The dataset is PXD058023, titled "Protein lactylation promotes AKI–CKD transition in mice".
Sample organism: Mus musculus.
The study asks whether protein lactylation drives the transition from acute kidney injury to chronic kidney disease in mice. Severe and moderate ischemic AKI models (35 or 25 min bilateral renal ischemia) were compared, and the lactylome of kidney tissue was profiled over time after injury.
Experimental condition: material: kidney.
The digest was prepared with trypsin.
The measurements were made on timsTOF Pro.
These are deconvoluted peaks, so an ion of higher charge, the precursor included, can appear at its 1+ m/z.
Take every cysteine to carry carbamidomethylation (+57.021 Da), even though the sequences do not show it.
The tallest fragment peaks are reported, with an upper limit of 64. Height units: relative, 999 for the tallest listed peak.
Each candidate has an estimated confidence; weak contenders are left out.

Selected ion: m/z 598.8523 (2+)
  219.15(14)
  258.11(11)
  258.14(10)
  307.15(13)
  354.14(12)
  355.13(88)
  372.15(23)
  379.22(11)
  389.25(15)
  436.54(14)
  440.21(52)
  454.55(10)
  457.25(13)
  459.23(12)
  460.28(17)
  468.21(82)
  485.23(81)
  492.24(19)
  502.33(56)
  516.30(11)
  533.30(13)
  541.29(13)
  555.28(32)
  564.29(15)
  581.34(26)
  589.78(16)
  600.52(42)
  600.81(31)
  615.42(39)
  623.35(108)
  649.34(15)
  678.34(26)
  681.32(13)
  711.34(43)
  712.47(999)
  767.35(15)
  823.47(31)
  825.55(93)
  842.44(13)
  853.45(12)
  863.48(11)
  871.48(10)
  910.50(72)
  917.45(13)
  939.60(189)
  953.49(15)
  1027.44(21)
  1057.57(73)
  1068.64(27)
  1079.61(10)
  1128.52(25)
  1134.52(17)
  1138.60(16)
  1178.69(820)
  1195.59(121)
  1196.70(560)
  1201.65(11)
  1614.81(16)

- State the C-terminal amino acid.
  Arginine [R].

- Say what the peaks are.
  b2+ = 258.11 | b3-H2O+ = 354.14 | b3-NH3+ = 355.13 | b3+ = 372.15 | y2+ = 389.25 | b4-NH3+ = 468.21 | b4+ = 485.23 | y3+ = 502.33 | y4+ = 615.42 | b6-NH3+ = 678.34 | y5+ = 712.47 | y6+ = 825.55 | y7+ = 939.60 | y8+ = 1068.64 | p+ = 1196.70

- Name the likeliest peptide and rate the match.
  {"QENLPILK[+86.0368]R": 0.90}